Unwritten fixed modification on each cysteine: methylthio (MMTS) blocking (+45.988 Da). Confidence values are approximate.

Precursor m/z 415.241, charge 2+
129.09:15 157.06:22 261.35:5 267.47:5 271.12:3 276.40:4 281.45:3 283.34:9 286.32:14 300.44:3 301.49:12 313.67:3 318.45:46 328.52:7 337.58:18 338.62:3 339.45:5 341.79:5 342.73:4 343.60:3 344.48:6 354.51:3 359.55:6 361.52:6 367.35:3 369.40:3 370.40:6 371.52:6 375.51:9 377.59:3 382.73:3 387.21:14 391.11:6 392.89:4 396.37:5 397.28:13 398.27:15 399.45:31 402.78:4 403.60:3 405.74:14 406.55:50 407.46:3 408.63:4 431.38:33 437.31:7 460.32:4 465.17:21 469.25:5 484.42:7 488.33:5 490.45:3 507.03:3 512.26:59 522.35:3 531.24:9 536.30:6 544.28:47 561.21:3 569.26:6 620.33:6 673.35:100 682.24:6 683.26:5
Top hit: GVELIGNK - 0.99
Molecular formula: C36H64N10O12
Explained intensity: 61%
Bonds covered: 6 of 7
Protein: non-specific serine/threonine protein kinase (BEMITA_LOCUS13833, A0A9P0AP93)
Residues: 3745-3752
Species: Bemisia tabaci
Measured neutral mass: 828.467 Da
Assignments: 673.35 (y(6)) | 512.26 (b(5)) | 406.55 (precursor-H2O(2+)) | 544.28 (y(5)) | 318.45 (y(3)) | 431.38 (y(4)) | 399.45 (b(4)) | 157.06 (b(2)) | 337.58 (y(6)(2+)) | 129.09 (a(2) or y(1)-H2O) | 387.21 (y(7)(2+)) | 286.32 (b(3)) | 569.26 (b(6))

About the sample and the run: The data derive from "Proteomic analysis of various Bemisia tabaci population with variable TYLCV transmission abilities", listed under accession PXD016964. Sample source (organism): Bemisia tabaci. Enzymatic digestion was performed using trypsin. Note that the instrument was LTQ Orbitrap Velos. Fragment tolerance: 0.5 m/z.